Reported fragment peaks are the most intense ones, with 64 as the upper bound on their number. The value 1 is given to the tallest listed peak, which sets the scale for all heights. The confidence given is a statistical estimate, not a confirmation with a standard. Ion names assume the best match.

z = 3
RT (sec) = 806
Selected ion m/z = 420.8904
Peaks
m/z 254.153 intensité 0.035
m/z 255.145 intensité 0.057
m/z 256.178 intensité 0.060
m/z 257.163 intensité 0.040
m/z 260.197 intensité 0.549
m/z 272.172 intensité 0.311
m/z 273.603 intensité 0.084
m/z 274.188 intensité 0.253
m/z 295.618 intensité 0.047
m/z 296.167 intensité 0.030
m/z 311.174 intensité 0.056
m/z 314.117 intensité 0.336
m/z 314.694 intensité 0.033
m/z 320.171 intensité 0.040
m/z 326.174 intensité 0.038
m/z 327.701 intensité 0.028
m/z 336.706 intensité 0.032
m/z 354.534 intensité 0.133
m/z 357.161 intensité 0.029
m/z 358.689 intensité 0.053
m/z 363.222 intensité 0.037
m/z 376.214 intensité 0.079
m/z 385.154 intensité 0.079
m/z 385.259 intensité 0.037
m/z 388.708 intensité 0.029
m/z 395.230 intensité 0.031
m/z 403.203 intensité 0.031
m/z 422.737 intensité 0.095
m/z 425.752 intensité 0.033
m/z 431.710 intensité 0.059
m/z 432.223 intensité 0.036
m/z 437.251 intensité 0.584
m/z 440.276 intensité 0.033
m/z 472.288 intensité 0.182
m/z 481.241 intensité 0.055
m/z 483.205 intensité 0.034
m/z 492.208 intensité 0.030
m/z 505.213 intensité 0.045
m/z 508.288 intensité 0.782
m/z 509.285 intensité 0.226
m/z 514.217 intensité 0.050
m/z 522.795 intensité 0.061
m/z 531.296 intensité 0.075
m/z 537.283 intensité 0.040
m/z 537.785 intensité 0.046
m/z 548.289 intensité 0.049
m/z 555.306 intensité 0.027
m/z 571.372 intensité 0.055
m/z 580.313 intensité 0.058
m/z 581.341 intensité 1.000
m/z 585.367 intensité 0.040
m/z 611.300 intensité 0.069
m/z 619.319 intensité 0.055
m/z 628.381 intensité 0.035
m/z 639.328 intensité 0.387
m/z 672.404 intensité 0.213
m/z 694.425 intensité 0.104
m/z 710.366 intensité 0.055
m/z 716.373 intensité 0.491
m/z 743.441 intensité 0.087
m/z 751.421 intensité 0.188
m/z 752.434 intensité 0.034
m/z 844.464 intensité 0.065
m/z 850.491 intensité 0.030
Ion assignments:
272.172	y2
548.289	y4
619.319	y5
716.373	y6
358.689	y6(2+)
844.464	y7
422.737	y7(2+)
522.795	y9(2+)
580.313	y10(2+)
255.145	y2-NH3
Leading candidate: TDTVKPAFEPR
Certainty: 0.99
Mods: none
Calculated monoisotopic mass: 1259.6510 Da
Matched intensity: 16%
Organism: Myxococcus xanthus
Neutral mass: 1259.649 Da
Order taken from the database: T3-V4, F8-E9, P10-R11
Probable second peptide in the scan: EAMAYVR, charge 2, m/z 420.21; its peaks: y2 274.188, y3 437.251, y4 508.288, y5 639.328, y6 710.366

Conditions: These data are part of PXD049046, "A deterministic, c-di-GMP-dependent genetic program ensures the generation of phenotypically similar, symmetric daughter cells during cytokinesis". Species of origin: Myxococcus xanthus. Experimental condition: material: cells; treatment: biotin 100 µM and cephalexin 35 µg/ml; time: 4 h; medium: 1% CTT liquid medium; extract: streptavidin enrichment of biotinylated proteins, on-bead tryptic digest. Digestion protease: trypsin. Spectra were acquired by HCD fragmentation; the instrument was Orbitrap Exploris 480.